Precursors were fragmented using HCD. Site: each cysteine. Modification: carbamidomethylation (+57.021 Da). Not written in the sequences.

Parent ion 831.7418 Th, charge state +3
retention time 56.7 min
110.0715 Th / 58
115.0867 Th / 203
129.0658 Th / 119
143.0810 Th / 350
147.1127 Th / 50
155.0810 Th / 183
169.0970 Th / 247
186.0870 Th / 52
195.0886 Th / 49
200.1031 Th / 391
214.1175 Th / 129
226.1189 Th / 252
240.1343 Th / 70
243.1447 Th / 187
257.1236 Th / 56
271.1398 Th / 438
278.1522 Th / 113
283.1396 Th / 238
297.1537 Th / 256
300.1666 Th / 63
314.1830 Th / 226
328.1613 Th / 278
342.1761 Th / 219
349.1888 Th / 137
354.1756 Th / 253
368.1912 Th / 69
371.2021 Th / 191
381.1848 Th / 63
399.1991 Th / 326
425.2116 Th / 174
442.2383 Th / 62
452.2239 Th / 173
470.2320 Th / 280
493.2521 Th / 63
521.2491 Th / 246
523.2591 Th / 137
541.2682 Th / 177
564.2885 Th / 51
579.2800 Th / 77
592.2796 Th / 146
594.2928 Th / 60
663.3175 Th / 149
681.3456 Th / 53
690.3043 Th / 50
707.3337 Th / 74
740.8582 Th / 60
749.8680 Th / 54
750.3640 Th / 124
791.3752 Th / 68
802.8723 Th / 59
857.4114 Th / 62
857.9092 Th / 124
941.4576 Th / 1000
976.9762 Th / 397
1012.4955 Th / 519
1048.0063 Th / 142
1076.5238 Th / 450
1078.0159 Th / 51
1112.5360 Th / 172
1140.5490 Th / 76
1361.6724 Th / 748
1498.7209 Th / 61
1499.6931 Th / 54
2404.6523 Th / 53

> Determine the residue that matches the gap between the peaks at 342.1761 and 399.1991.
The gap is 57.0230, which matches glycine (G), residue mass 57.0215.

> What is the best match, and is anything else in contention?
AAAGAGAAAPASQHPATGTGAVQTEAMK
Confidence: 0.99

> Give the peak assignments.
941.4576 [y19(2+)] | 1361.6724 [y14] | 1012.4955 [y21(2+)] | 1076.5238 [y23(2+)] | 271.1398 [b4] | 976.9762 [y20(2+)] | 200.1031 [int. AAG] | 143.0810 [b2] | 399.1991 [b6] | 470.2320 [b7] | 354.1756 [y6(2+)] | 169.0970 [int. AP] | 521.2491 [int. PASQH] | 314.1830 [a5] | 342.1761 [b5] | 115.0867 [a2] | 371.2021 [a6] | 243.1447 [a4] | 541.2682 [b8] | 452.2239 [b7-H2O] | 1048.0063 [y22(2+)] | 349.1888 [y3] | 523.2591 [b8-H2O] | 214.1175 [b3] | 857.9092 [y17(2+) isotope] | 129.0658 [int. AG] | 278.1522 [y2] | 579.2800 [y5] | 1140.5490 [y25(2+)] | 707.3337 [y6] | 240.1343 [int. AAP] | 381.1848 [b6-H2O] | 442.2383 [a7] | 857.4114 [y17(2+)] | 1498.7209 [y15] | 594.2928 [b9-H2O] | 740.8582 [y15-H2O(2+)] | 110.0715 [imm H] | 257.1236 [int. AGAG] | 749.8680 [y15(2+)] | 681.3456 [y14(2+)] | 186.0870 [int. GAG] | 147.1127 [y1] | 690.3043 [y6-NH3]

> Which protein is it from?
Caprin-1 (CAPRIN1, Q14444), residues 28 to 55.

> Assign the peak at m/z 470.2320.
For m/z 470.2320, the assignment is b7: the first 7 residues (AAAGAGA), charge 1+.

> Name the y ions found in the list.
y1, y2, y3, y5, y6, y14, y15, y17, y19, y20, y21, y22, y23 and y25.

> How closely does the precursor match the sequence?
That is an error of -1.7 ppm, since the calculated m/z is 831.7432.